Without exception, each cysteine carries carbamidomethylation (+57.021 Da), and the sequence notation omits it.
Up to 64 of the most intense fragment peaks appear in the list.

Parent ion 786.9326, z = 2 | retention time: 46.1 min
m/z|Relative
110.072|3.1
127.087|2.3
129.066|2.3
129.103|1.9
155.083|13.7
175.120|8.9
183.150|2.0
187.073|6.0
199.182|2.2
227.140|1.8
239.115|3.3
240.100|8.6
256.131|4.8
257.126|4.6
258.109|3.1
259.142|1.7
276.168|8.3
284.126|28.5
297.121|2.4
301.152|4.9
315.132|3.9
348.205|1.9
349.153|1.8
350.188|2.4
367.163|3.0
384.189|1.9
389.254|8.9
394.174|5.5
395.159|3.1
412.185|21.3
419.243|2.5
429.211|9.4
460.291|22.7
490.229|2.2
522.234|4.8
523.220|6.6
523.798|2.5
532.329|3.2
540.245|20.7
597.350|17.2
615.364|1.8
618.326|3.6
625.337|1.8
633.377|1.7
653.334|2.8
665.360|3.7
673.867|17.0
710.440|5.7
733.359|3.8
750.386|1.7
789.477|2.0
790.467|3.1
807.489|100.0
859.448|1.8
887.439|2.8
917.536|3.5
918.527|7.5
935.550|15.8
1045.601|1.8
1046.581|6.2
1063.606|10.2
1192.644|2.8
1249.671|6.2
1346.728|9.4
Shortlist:
1. [+42.0106]-ALPGEQQPLHALTR | very high, 99%
Chemical formula: C69H113N21O21
Calculated mass: 1571.8420 Da
Matched intensity: 83%
Cleavages seen: 12 of 13
Source protein: Insulin-like growth factor-binding protein 1 (IGFBP1, P08833)
Location: 86-99
Taxon: Homo sapiens
Precursor neutral mass: 1571.851 Da
Peak identities:
- immonium H, 110.07
- internal PG-CO, 127.09
- internal PG, 155.08
- y1, 175.12
- internal GE, 187.07
- b2, 227.14
- internal EQ-H2O, 240.10
- internal QQ, 257.13
- internal EQ, 258.11
- y2-NH3, 259.14
- y2, 276.17
- internal PGE, 284.13
- internal GEQ-H2O, 297.12
- internal GEQ, 315.13
- internal PLH, 348.21
- y3, 389.25
- internal PGEQ, 412.19
- internal PLHA, 419.24
- y4, 460.29
- y9-NH3^2, 523.80
- internal PLHAL, 532.33
- internal PGEQQ, 540.25
- y5, 597.35
- y11^2, 625.34
- internal PLHALT, 633.38
- y12-NH3^2, 665.36
- y12^2, 673.87
- y6, 710.44
- y7-H2O, 789.48
- y7-NH3, 790.47
- y7, 807.49
- y8-H2O, 917.54
- y8-NH3, 918.53
- y8, 935.55
- y9-H2O, 1045.60
- y9-NH3, 1046.58
- y9, 1063.61
- y10, 1192.64
- y11, 1249.67
- y12, 1346.73

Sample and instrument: Biological source: Homo sapiens. Proteins were proteolysed with trypsin. Precursor fragmentation: HCD.